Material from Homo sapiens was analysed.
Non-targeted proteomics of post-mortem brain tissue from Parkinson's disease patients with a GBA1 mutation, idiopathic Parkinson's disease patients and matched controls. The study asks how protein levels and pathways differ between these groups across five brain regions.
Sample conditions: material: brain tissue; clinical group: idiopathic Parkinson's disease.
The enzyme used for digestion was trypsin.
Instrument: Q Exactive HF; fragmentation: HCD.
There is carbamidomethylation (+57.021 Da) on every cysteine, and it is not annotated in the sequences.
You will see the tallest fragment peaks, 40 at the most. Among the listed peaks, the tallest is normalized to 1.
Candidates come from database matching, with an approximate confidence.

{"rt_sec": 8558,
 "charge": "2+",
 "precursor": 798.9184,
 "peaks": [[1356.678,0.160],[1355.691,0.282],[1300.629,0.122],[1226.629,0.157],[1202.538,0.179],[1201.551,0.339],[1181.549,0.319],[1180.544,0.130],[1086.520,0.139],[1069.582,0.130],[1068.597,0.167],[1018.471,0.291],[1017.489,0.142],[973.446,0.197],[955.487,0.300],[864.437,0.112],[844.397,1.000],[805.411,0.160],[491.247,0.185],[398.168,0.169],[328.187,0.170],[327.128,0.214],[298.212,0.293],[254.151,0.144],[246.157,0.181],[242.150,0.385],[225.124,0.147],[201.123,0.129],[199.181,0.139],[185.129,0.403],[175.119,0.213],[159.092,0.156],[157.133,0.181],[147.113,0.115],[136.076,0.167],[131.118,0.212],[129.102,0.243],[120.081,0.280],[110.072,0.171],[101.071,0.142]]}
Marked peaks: y1 at 147.113 | y5 at 491.247 | y9 at 955.487 | y13 at 1355.691 | b2 at 242.150 | y1-H2O at 129.102 | y2-NH3 at 201.123 | b2-NH3 at 225.124 | imm. Q at 101.071 | imm. F at 120.081
Best candidate: IQEGTLGFFIASDAK (fairly high)
Monoisotopic mass: 1595.8195 Da | Mass error: +1.7 ppm | Backbone bonds with an ion: 4 of 14 | Taxon: Homo sapiens | Observed mass: 1595.822 Da